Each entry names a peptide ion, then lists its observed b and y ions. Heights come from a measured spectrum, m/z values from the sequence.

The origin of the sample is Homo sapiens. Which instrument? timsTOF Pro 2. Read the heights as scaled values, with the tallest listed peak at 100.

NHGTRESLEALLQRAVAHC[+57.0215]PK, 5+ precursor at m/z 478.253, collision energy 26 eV
244.166	46.0 (y2)
271.131	70.0 (y4^2)
404.196	38.7 (y3)
448.223	89.4 (b8^2)
512.744	100.0 (b9^2)
533.782	86.7 (y9^2)
541.255	49.3 (y4)
548.263	54.7 (b10^2)
590.324	88.0 (y10^2)
604.805	82.7 (b11^2)
612.292	59.3 (y5)
646.866	95.3 (y11^2)
682.385	74.7 (y12^2)
711.361	35.3 (y6)
746.906	39.3 (y13^2)
782.354	49.3 (b7)
782.398	61.3 (y7)
895.438	40.7 (b8)
923.998	57.3 (b17^2)
938.499	6.0 (y8)
1292.726	6.0 (y11)

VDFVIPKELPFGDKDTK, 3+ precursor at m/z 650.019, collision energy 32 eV
215.103	57.1 (b2)
248.160	56.4 (y2)
362.171	67.0 (b3)
363.187	37.7 (y3)
454.230	42.5 (y8^2)
461.239	45.2 (b4)
491.282	42.8 (y4)
510.772	42.5 (y9^2)
574.324	41.2 (b5)
606.309	23.8 (y5)
663.331	43.2 (y6)
687.867	100.0 (y12^2)
744.409	41.8 (y13^2)
793.943	46.6 (y14^2)
810.399	51.7 (y7)
850.948	40.1 (b15^2)
867.477	58.8 (y15^2)
907.452	24.1 (y8)
924.991	71.4 (y16^2)
928.514	60.5 (b8)
1020.536	21.4 (y9)
1041.598	32.3 (b9)
1149.579	28.2 (y10)
1277.674	21.1 (y11)
1374.726	18.0 (y12)

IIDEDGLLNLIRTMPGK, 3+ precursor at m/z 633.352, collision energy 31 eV
301.187	29.6 (y3)
342.202	19.1 (b3)
471.245	7.6 (b4)
533.275	13.8 (y5)
571.839	40.6 (y10^2)
586.272	22.4 (b5)
628.381	31.3 (y11^2)
643.293	22.0 (b6)
656.892	53.7 (y12^2)
689.376	38.9 (y6)
714.406	23.1 (y13^2)
756.377	18.6 (b7)
778.927	27.0 (y14^2)
799.435	3.3 (b14^2)
802.460	23.1 (y7)
836.440	100.0 (y15^2)
869.461	26.0 (b8)
892.982	23.9 (y16^2)
915.544	12.6 (y8)
983.504	20.0 (b9)
1029.587	28.4 (y9)
1096.589	9.1 (b10)
1142.671	16.9 (y10)
1255.755	23.1 (y11)
1427.804	5.5 (y13)

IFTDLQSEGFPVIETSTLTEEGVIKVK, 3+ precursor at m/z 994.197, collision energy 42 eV
261.160	54.5 (b2)
362.207	36.4 (b3)
477.234	55.2 (b4)
590.318	100.0 (b5)
643.450	78.3 (y6)
718.377	81.8 (b6)
805.409	43.4 (b7)
823.964	55.2 (y15^2)
901.535	40.6 (y8)
922.025	51.8 (y17^2)
934.452	30.1 (b8)
991.473	43.4 (b9)
995.559	83.2 (y18^2)
1002.583	23.1 (y9)
1024.070	80.4 (y19^2)
1088.591	69.2 (y20^2)
1115.667	25.2 (y10)
1132.107	42.7 (y21^2)
1196.136	82.5 (y22^2)
1252.678	80.4 (y23^2)
1303.747	46.1 (y12)
1310.192	62.9 (y24^2)
1334.663	39.9 (b12)
1360.716	46.1 (y25^2)
1404.794	51.0 (y13)
1434.250	37.1 (y26^2)

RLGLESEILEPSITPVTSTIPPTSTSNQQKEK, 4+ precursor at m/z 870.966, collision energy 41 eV
506.295	52.7 (b9^2)
570.817	43.7 (b10^2)
672.841	52.3 (y12^2)
729.383	37.4 (y13^2)
785.415	13.4 (b7)
873.947	29.5 (y16^2)
898.499	24.4 (b8)
972.008	100.0 (y18^2)
1011.583	28.0 (b9)
1122.589	23.6 (y21^2)
1140.626	34.3 (b10)
1150.570	33.9 (y10)
1171.116	22.4 (y22^2)
1247.623	31.1 (y11)
1344.675	20.9 (y12)

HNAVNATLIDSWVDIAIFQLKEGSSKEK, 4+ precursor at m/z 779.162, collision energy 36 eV
304.151	41.7 (b6^2)
323.146	32.2 (b3)
354.675	45.4 (b7^2)
404.250	23.7 (y3)
411.217	49.1 (b8^2)
422.215	26.1 (b4)
467.759	51.9 (b9^2)
491.282	19.3 (y4)
525.272	37.6 (b10^2)
536.258	36.6 (b5)
567.312	36.6 (y10^2)
568.788	35.3 (b11^2)
607.295	61.4 (b6)
635.336	34.2 (y6)
640.846	40.3 (y11^2)
697.388	84.8 (y12^2)
708.342	100.0 (b7)
711.362	13.9 (b13^2)
732.906	38.0 (y13^2)
764.378	41.7 (y7)
789.448	30.2 (y14^2)
821.426	25.1 (b8)
825.418	47.5 (b15^2)
846.962	44.1 (y15^2)
892.473	24.4 (y8)
896.496	90.5 (y16^2)
917.478	22.0 (b17^2)
934.510	9.8 (b9)
989.536	47.1 (y17^2)
1005.557	3.7 (y9)
1033.052	58.6 (y18^2)
1049.537	11.9 (b10)
1055.042	7.8 (b19^2)
1090.565	57.6 (y19^2)
1111.584	19.0 (b20^2)
1133.616	22.0 (y10)
1136.569	16.9 (b11)
1147.107	46.4 (y20^2)
1203.649	33.2 (y21^2)
1254.173	19.0 (y22^2)
1280.684	3.4 (y11)
1322.649	26.4 (b12)
1393.769	3.4 (y12)
1464.806	22.7 (y13)

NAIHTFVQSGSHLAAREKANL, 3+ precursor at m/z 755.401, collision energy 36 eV
299.171	31.4 (b3)
436.230	45.9 (b4)
445.277	88.0 (y4)
537.278	57.9 (b5)
872.495	26.4 (y8)
914.987	60.4 (y17^2)
983.516	100.0 (y18^2)
985.579	93.7 (y9)

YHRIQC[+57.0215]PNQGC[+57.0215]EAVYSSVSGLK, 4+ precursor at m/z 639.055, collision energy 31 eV
317.218	32.3 (y3)
404.250	53.9 (y4)
420.727	37.7 (y8^2)
457.231	18.6 (b3)
470.261	32.9 (y9^2)
478.232	32.1 (b7^2)
503.319	14.3 (y5)
535.253	23.9 (b8^2)
570.315	13.0 (b4)
590.351	29.7 (y6)
599.283	45.9 (b9^2)
627.793	64.5 (b10^2)
650.316	27.9 (y12^2)
677.383	100.0 (y7)
698.373	27.3 (b5)
707.809	30.8 (b11^2)
772.330	63.9 (b12^2)
807.849	55.2 (b13^2)
840.446	88.3 (y8)
848.404	2.9 (y16^2)
857.383	28.6 (b14^2)
858.404	26.3 (b6)
938.914	29.2 (b15^2)
939.515	33.2 (y9)
955.457	13.5 (b7)
1010.552	41.7 (y10)
1069.500	23.1 (b8)
1139.594	18.6 (y11)

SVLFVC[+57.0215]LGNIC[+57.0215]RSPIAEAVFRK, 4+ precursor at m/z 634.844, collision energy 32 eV
300.192	19.3 (b3)
410.737	33.0 (y7^2)
447.260	23.6 (b4)
450.282	16.2 (y3)
515.806	41.5 (y9^2)
549.351	21.9 (y4)
559.322	27.3 (y10^2)
620.388	18.5 (y5)
637.372	20.7 (y11^2)
706.359	12.5 (b6)
717.388	42.0 (y12^2)
749.430	25.9 (y6)
773.930	16.2 (y13^2)
802.408	9.4 (b14^2)
820.468	33.5 (y7)
830.951	30.4 (y14^2)
859.462	77.3 (y15^2)
916.004	100.0 (y16^2)
933.552	30.4 (y8)
996.019	34.4 (y17^2)
1030.604	39.8 (y9)
1045.553	19.6 (y18^2)
1117.636	24.7 (y10)
1119.088	12.8 (y19^2)

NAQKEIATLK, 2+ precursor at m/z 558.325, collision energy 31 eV
260.197	27.2 (y2)
314.146	28.3 (b3)
361.245	33.5 (y3)
432.282	28.9 (y4)
442.241	17.3 (b4)
545.366	34.4 (y5)
571.283	7.8 (b5)
674.408	22.0 (y6)
684.367	30.1 (b6)
755.405	20.8 (b7)
802.503	100.0 (y7)
856.452	13.6 (b8)
930.562	31.5 (y8)
969.536	12.1 (b9)
1001.599	27.7 (y9)

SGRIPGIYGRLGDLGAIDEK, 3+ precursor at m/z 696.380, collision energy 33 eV
276.155	73.3 (y2)
301.162	63.3 (b3)
391.182	47.8 (y3)
459.232	32.8 (y9^2)
504.266	28.3 (y4)
593.825	88.3 (y11^2)
671.865	75.5 (b13^2)
681.404	48.3 (b7)
745.409	33.3 (y7)
756.918	68.9 (b15^2)
792.436	53.9 (b16^2)
837.446	28.9 (y16^2)
848.978	100.0 (b17^2)
893.989	57.2 (y17^2)
906.492	68.9 (b18^2)
917.457	5.0 (y9)
971.013	53.9 (b19^2)

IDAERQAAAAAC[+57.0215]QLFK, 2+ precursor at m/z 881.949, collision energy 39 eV
535.324	69.9 (y4)
695.354	57.5 (y5)
837.429	96.5 (y7)
855.432	40.7 (b8)
926.469	28.3 (b9)
997.506	68.2 (b10)
1068.543	49.6 (b11)
1228.574	54.9 (b12)
1469.717	100.0 (b14)